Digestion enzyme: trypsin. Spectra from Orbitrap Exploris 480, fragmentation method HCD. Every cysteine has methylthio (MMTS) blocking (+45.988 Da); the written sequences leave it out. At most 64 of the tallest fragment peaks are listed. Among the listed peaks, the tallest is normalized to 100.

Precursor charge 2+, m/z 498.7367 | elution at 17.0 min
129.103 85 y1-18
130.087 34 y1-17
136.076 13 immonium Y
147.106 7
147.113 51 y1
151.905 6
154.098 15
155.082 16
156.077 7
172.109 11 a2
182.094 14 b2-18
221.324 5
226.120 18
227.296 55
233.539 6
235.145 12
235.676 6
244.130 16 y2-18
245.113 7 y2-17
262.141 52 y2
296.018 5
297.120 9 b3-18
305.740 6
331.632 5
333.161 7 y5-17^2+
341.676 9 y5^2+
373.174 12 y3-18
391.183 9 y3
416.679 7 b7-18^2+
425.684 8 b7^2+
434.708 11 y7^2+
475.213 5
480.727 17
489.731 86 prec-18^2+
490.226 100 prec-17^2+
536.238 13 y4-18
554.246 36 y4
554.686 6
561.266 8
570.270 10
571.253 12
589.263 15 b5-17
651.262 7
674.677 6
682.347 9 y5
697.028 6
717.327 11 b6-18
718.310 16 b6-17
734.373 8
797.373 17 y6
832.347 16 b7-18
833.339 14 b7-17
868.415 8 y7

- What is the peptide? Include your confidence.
  QADKYEDK, probability 99%